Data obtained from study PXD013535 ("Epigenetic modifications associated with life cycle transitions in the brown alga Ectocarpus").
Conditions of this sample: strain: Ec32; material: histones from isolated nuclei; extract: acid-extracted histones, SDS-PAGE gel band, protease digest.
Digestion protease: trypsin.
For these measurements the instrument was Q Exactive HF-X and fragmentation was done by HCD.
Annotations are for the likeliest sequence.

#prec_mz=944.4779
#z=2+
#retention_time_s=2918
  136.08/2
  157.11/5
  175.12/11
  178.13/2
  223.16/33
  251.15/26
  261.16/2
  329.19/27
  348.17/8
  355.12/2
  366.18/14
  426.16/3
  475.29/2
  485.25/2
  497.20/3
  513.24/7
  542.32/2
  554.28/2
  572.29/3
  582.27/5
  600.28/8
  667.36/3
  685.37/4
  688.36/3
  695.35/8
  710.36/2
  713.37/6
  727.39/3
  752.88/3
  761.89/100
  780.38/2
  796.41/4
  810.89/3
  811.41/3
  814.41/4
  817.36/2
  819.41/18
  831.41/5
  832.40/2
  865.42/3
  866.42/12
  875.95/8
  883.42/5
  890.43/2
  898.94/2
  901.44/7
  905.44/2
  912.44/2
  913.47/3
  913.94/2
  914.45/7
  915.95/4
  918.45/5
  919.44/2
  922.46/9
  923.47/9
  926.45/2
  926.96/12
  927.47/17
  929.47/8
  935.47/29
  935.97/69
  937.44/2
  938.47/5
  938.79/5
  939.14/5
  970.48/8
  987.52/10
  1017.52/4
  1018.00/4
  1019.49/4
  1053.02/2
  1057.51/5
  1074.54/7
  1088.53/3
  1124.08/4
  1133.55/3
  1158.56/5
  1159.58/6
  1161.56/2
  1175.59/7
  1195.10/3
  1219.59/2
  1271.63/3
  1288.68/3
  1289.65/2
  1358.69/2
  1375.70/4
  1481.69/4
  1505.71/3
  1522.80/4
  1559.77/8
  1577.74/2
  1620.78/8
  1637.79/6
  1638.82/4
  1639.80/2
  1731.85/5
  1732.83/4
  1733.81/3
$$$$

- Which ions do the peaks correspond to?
  175.12: y1
329.19: y3
542.32: y5
727.39: y7
987.52: y9
1074.54: y10
1175.59: y11
1288.68: y12
1375.70: y13
688.36: y13 2+
1522.80: y14
761.89: y14 2+
1637.79: y15
819.41: y15 2+
875.95: y16 2+
251.15: b2
366.18: b3
513.24: b4
600.28: b5
713.37: b6
814.41: b7
901.44: b8
1161.56: b10
1559.77: b14
780.38: b14 2+
157.11: y1-H2O
710.36: y7-NH3
970.48: y9-NH3
1057.51: y10-NH3
1158.56: y11-NH3
1271.63: y12-NH3
1358.69: y13-NH3
752.88: y14-H2O 2+
1620.78: y15-NH3
810.89: y15-NH3 2+
348.17: b3-H2O
582.27: b5-H2O
695.35: b6-H2O
796.41: b7-H2O
883.42: b8-H2O
1638.82: b15-H2O
1639.80: b15-NH3
223.16: a2
485.25: a4
685.37: a6
935.47: precursor-H2O 2+
935.97: precursor-NH3 2+
136.08: immonium Y

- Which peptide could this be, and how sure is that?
  HIDFSITSPYGQGRPGR (confident)

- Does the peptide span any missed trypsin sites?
  No.